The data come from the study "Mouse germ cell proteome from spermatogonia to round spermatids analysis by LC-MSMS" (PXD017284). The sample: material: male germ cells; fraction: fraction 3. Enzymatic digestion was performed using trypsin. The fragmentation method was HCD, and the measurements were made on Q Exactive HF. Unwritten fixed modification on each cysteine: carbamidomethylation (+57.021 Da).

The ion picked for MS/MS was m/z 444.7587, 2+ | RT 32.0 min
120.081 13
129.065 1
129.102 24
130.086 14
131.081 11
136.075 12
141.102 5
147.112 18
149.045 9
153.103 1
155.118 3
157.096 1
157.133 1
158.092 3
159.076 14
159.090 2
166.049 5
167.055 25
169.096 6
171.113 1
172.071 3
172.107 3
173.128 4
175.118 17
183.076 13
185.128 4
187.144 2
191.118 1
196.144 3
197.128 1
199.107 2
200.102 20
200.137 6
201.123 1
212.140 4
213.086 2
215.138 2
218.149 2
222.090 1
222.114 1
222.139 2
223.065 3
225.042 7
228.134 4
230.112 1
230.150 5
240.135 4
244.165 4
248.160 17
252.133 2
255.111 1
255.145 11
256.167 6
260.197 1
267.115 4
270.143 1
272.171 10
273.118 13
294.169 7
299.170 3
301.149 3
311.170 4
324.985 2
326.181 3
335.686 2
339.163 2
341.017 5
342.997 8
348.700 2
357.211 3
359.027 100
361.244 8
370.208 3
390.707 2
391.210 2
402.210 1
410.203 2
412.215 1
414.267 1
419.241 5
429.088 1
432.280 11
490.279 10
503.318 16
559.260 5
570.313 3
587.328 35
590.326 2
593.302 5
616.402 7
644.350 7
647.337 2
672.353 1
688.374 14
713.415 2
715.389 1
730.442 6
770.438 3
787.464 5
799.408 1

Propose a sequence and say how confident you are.
* TGNLAALTK | 0.99

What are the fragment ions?
mz,ion
129.102,y1-H2O
130.086,y1-NH3
131.081,a2
147.112,y1
159.076,b2
230.150,y2-H2O
248.160,y2
255.111,b3-H2O
256.167,int LAA
273.118,b3
299.170,int NLA
357.211,y7-NH3++
361.244,y3
370.208,int NLAA
414.267,y4-H2O
432.280,y4
503.318,y5
616.402,y6
713.415,y7-NH3
730.442,y7
770.438,y8-NH3
787.464,y8
Further peaks fit a co-eluting peptide: AQTPAFPR (2+), giving y1 175.118, b2 200.102, y2 272.171, b3 301.149, y3 419.241, y4 490.279, y5 587.328, y6 688.374